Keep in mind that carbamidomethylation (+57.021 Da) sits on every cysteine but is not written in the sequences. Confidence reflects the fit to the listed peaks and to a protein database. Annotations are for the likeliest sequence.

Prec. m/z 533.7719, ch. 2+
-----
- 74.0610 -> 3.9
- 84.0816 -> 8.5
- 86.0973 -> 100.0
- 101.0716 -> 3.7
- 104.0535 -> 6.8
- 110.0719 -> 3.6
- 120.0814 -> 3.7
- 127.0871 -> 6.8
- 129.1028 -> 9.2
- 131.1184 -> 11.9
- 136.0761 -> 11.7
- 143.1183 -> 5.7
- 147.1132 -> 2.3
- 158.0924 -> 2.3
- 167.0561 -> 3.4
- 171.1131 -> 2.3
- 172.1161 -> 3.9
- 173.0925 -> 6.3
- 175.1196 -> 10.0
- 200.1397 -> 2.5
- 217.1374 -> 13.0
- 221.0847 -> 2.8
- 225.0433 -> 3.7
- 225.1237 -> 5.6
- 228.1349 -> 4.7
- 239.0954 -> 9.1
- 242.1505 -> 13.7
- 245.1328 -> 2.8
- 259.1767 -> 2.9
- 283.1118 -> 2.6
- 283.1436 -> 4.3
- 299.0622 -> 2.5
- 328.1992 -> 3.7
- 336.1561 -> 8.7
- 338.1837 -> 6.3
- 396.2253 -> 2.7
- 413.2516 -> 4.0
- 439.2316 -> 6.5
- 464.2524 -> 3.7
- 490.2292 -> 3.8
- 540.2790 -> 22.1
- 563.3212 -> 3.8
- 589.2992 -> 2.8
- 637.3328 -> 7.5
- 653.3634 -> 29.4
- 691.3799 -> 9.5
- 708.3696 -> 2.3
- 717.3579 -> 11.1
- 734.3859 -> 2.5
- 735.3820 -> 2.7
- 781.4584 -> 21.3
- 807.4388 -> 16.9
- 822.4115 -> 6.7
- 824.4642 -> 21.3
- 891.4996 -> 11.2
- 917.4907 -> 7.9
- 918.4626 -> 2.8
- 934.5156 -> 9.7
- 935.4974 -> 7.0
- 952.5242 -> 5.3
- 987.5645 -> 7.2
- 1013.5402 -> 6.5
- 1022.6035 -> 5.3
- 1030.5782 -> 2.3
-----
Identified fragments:
- y1, 147.1132
- y5, 637.3328
- y6, 708.3696
- y7, 822.4115
- y8, 935.4974
- b2, 245.1328
- y1-H2O, 129.1028
- y8-H2O, 917.4907
- y8-NH3, 918.4626
- a2, 217.1374
- imm T, 74.0610
- imm K-NH3, 84.0816
- imm L/I, 86.0973
- imm Q, 101.0716
- imm M, 104.0535
- imm F, 120.0814
Putative IDs:
1. MLNATQFNK	99%
Chemical formula: C46H75N13O14S | Theoretical neutral mass: 1065.5277 Da | Mass error: +1.4 ppm | Intensity explained: 35% | Backbone bonds with an ion: 5 of 8 | Precursor neutral mass: 1065.529 Da

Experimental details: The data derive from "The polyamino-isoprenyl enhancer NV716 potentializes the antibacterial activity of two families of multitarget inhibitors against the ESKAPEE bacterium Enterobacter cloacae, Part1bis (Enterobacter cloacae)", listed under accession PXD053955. The sample was sourced from Enterobacter cloacae. The sample: strain: ATCC 23355; material: cell lysate; extract: streptavidin enrichment of click-labelled proteins. Proteins were proteolysed with trypsin. Source instrument: Q Exactive Plus. Fragment m/z values are singly charged equivalents where a charge could be assigned, and as recorded otherwise.